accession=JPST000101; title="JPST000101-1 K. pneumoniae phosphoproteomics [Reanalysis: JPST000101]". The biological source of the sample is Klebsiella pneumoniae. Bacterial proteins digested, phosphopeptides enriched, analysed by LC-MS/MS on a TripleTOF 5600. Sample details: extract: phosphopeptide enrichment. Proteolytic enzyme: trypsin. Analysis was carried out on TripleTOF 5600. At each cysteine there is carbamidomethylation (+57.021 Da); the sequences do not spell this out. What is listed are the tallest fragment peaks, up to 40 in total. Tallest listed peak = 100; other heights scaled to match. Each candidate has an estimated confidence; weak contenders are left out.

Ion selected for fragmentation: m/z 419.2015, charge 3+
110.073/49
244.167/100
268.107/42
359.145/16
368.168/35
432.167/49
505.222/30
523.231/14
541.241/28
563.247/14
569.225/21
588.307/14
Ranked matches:
  M(+15.99)HFHVAEGSPK (prob. 90%)
Formula: C55H82N16O16S
Theoretical neutral mass: 1254.5815 Da
Matched intensity: 56%
Bond coverage: 4 of 10
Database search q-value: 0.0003
Protein match: Universal stress protein F (uspF, A0A377WHB3)
Location: 86-96
Taxon: Klebsiella pneumoniae
Precursor neutral mass: 1254.583 Da
Annotation:
- y2 +PK, 244.167
- y6, 588.307
- b3 +M(+15.99)HF, 432.167
- b4 +H, 569.225
- immonium H, 110.073